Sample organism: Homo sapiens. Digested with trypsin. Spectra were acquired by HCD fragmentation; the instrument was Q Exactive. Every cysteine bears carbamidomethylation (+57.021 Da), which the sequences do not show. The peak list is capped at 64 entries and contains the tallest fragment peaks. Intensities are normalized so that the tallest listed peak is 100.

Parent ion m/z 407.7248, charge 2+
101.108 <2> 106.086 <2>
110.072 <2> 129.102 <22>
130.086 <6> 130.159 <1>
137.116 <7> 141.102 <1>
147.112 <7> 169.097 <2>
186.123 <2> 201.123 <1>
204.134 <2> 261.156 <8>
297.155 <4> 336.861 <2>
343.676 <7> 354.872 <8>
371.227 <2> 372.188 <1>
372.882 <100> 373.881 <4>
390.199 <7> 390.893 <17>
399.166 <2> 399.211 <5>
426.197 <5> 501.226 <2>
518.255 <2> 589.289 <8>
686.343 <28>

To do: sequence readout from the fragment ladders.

A precursor at m/z 407.7248 with charge 2+ means a neutral mass of 813.435 Da.

y ladder, read from the C-terminal end, beginning with water plus a proton (19.018):
y1 147.112: +128.094 = K
y2 204.134: +57.022 = G
y3 261.156: +57.022 = G
y4 390.199: +129.043 = E
y5 518.255: +128.056 = Q
y6 589.289: +71.034 = A
y7 686.343: +97.054 = P
Step from the last y ion to MH+: 128.10 = K

The matching sequence is KPAQEGGK, which has a calculated mass of 813.434 Da.

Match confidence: 99%
Identified fragments: 101.108 [a1]; 129.102 [y1-H2O]; 130.086 [y1-NH3]; 147.112 [y1]; 186.123 [y2-H2O]; 204.134 [y2]; 261.156 [y3]; 297.155 [b6-H2O^2]; 343.676 [y7^2]; 372.188 [y4-H2O]; 390.199 [y4]; 399.211 [precursor-NH3^2]; 426.197 [internal PAQE]; 501.226 [y5-NH3]; 518.255 [y5]; 589.289 [y6]; 686.343 [y7]